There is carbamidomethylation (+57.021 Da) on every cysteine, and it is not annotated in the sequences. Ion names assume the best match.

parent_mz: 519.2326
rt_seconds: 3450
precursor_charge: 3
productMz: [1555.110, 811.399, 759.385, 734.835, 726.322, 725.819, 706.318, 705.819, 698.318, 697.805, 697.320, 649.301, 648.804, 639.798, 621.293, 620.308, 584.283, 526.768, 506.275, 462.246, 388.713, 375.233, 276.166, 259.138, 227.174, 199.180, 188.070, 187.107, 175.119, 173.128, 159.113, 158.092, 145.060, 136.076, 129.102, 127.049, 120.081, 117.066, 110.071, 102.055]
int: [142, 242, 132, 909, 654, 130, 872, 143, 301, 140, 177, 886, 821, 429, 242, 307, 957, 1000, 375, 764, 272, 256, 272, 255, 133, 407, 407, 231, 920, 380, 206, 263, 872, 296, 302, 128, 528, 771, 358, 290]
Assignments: y1 = 175.119; y2 = 276.166; y3 = 375.233; y4 = 506.275; y6++ = 388.713; y7++ = 462.246; y8++ = 526.768; y9++ = 584.283; y10++ = 648.804; y11++ = 706.318; y12++ = 734.835; b2 = 145.060; y1-NH3 = 158.092; y2-NH3 = 259.138; y6-NH3 = 759.385; y10-H2O++ = 639.798; y11-NH3++ = 697.805; y12-H2O++ = 725.819; b2-H2O = 127.049; a2 = 117.066; E immonium = 102.055; F immonium = 120.081; y10++ M+1 = 649.301
Ranking:
#1 SGN[Deamidated]EDEFRNMVTR, confident
Mods: deamidation on N3; Chemical formula: C62H98N20O25S; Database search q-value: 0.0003; Neutral mass: 1554.676 Da

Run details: Species in the dataset: Mycobacterium tuberculosis and Homo sapiens. The sample: extract: FASP tryptic digest. Digestion protease: trypsin. How were the spectra acquired? On Q Exactive, using HCD.